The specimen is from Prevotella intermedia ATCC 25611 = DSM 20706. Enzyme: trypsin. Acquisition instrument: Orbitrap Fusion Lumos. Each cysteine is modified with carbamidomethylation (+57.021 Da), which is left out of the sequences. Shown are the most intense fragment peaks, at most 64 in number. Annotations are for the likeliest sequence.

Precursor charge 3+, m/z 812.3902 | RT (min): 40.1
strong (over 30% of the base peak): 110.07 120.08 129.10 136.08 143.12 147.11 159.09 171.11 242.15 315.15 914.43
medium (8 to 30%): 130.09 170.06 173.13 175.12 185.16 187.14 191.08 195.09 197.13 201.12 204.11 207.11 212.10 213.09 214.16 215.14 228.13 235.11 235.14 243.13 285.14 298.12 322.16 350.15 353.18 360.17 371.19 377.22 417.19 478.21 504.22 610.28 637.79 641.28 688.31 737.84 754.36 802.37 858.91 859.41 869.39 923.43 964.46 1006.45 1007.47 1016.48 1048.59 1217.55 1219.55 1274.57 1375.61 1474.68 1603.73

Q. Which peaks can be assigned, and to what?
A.
* 360.17 = y3
* 417.19 = y4
* 504.22 = y5
* 641.28 = y6
* 754.36 = y7
* 869.39 = y8
* 1006.45 = y9
* 1217.55 = y11
* 1274.57 = y12
* 637.79 = y12^2
* 1375.61 = y13
* 688.31 = y13^2
* 1474.68 = y14
* 737.84 = y14^2
* 1603.73 = y15
* 802.37 = y15^2
* 858.91 = y16^2
* 171.11 = b2
* 242.15 = b3
* 914.43 = y17-NH3^2
* 1007.47 = y18-NH3^2
* 143.12 = a2
* 214.16 = a3
* 173.13 = VT-CO internal
* 195.09 = GH internal
* 201.12 = VT internal
* 207.11 = AY-CO internal
* 212.10 = PN internal
* 215.14 = IE-CO internal
* 235.11 = AY internal
* 243.13 = IE internal
* 285.14 = HF internal
* 315.15 = WQ internal
* 322.16 = YW-CO internal
* 350.15 = YW internal
* 353.18 = QIE-H2O internal
* 371.19 = QIE internal
* 478.21 = YWQ internal
* 110.07 = imm. H
* 120.08 = imm. F
* 136.08 = imm. Y
* 159.09 = imm. W
* 859.41 = y16^2+i

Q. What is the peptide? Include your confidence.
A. GLAYWQIEVTGPNHDLHSGHFG
How sure: 99%
Could also be: none

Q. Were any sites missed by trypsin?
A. No, none.

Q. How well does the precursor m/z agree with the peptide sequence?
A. The theoretical value, m/z 812.3891, yields a relative error of +1.4 ppm.

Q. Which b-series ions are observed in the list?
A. b2 and b3.

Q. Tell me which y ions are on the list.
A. y3, y4, y5, y6, y7, y8, y9, y11, y12, y13, y14, y15 and y16.